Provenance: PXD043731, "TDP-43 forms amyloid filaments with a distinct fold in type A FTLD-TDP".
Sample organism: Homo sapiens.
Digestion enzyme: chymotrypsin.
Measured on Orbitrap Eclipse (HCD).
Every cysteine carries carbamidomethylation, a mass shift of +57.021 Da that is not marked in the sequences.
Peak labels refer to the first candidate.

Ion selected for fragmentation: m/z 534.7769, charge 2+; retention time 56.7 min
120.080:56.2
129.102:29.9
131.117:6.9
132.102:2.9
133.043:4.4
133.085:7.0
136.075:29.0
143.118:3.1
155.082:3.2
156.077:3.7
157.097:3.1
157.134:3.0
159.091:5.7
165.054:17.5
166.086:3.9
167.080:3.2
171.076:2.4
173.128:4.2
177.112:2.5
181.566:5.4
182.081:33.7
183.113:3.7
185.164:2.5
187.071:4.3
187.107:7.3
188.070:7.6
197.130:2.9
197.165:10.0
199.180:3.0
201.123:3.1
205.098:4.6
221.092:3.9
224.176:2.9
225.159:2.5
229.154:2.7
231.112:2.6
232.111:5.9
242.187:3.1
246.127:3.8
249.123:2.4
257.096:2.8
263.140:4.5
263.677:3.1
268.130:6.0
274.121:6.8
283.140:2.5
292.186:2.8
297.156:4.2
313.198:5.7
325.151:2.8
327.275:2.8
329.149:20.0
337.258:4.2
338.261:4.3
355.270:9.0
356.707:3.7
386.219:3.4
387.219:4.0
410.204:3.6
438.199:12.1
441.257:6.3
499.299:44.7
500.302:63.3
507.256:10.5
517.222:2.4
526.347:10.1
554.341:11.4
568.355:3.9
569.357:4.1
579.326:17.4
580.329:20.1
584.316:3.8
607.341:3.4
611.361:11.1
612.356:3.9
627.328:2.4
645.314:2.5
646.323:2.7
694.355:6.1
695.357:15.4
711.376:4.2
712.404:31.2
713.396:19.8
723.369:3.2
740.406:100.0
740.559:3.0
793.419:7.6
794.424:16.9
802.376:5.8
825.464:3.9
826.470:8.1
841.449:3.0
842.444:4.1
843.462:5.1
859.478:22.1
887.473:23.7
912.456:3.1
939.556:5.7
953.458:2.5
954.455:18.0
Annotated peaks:
* 120.080 = imm. F
* 129.102 = a2
* 136.075 = imm. Y
* 157.097 = b2
* 182.081 = y1
* 313.198 = b3
* 329.149 = y2
* 441.257 = b4
* 526.347 = a5
* 554.341 = b5
* 611.361 = b6
* 712.404 = a7
* 740.406 = b7
* 859.478 = a8
* 887.473 = b8
* 912.456 = y7
Putative peptide: GVRQIGEFY
Confidence: near certain
Mods: none; Share of listed intensity explained: 42%; Bonds covered: 7 of 8; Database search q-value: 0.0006; Protein: Long-chain fatty acid transport protein 1 (SLC27A1, Q6PCB7); Species: Homo sapiens; Neutral mass: 1067.539 Da